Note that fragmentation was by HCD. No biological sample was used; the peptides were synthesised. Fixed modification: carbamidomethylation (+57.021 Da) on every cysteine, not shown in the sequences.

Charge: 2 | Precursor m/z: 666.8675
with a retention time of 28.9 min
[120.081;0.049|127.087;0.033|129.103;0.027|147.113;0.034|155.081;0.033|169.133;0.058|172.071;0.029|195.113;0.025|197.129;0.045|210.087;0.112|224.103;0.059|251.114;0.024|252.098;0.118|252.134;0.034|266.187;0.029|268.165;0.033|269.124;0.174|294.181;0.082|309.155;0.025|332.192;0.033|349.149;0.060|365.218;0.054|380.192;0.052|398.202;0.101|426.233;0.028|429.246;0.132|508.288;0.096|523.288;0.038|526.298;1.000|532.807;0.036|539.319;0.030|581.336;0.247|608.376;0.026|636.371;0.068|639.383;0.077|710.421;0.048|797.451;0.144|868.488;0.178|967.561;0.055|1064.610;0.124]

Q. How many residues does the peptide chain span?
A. 15 amino acid residues.

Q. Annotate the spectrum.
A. 147.113 is y1 +K; 332.192 is y4 +GGA; 429.246 is y5 +P; 526.298 is y6 +P; 639.383 is y7 +L; 710.421 is y8 +A; 797.451 is y9 +S; 868.488 is y10 +A; 967.561 is y11 +V; 1064.610 is y12 +P; 532.807 is y12 2+; 581.336 is y13 2+ +P; 172.071 is b2 +NG; 269.124 is b3 +P; 129.103 is y1-H2O; 426.233 is y10-NH3 2+; 251.114 is b3-H2O; 252.098 is b3-NH3; 349.149 is b4-NH3; 127.087 is int GP-CO; 155.081 is int GP; 169.133 is int PV-CO; 195.113 is int PP; 197.129 is int PV; 252.134 is int GPP; 268.165 is int PVA; 294.181 is int PPV; 309.155 is int PPGG; 365.218 is int PPVA; 380.192 is int PPGGA; 523.288 is int PPVASA; 539.319 is int PVASAL

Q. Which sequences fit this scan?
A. NGPPVASALPPGGAK - 0.99

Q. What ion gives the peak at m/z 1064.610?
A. For m/z 1064.610, the assignment is y12: the last 12 residues (PVASALPPGGAK), charge 1+.

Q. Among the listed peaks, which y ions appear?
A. y1, y4, y5, y6, y7, y8, y9, y10, y11, y12 and y13.